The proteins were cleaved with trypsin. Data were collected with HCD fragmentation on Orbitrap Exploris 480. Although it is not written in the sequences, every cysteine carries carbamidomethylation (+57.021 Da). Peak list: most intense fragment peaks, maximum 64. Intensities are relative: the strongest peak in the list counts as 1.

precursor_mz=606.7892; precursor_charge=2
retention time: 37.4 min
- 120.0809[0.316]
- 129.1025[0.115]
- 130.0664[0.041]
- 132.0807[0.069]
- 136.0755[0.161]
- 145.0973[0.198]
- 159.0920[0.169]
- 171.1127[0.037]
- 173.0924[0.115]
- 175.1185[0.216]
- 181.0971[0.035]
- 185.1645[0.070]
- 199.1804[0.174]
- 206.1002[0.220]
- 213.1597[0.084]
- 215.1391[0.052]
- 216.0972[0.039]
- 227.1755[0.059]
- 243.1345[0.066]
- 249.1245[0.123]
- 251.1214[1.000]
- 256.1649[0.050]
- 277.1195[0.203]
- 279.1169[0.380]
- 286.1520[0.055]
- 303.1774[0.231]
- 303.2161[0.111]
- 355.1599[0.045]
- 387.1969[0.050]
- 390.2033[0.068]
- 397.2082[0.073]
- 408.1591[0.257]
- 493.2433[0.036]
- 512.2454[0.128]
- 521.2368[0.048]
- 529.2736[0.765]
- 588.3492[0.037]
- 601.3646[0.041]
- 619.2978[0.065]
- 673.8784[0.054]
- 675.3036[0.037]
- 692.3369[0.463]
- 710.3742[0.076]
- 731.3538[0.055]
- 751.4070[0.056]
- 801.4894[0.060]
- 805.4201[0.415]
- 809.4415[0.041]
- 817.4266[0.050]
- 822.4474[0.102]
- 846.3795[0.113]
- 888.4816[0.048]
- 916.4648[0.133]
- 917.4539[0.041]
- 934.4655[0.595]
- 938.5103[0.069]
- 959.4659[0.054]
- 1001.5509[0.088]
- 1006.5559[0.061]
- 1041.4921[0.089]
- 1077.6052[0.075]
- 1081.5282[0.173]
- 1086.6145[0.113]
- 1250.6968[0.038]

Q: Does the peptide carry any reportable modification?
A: No.

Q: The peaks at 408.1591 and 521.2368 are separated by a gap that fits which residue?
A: Gap 113.0777: leucine or isoleucine (L/I), residue mass 113.0841.

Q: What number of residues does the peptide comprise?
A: Residue count: 9.

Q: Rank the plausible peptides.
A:
- MFELYPEQR: secure, 99%

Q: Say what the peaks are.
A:
m/z 120.0809: imm. F
m/z 136.0755: imm. Y
m/z 175.1185: y1
m/z 215.1391: EL-CO internal
m/z 243.1345: EL internal
m/z 249.1245: FE-CO internal
m/z 251.1214: a2
m/z 277.1195: FE internal
m/z 279.1169: b2
m/z 286.1520: y2-NH3
m/z 303.1774: y2
m/z 355.1599: PEQ internal
m/z 390.2033: FEL internal
m/z 408.1591: b3
m/z 512.2454: y4-NH3
m/z 521.2368: b4
m/z 529.2736: y4
m/z 675.3036: y5-NH3
m/z 692.3369: y5
m/z 805.4201: y6
m/z 934.4655: y7
m/z 1081.5282: y8

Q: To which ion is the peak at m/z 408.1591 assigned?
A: The signal at m/z 408.1591 is annotated b3: the first 3 residues (MFE), charge 1+.

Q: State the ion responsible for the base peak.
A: The ion at m/z 251.1214 is a2, corresponding to the first 2 residues (MF), charge 1+, minus CO.

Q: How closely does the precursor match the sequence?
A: The computed m/z is 606.7895; the error is therefore -0.5 ppm.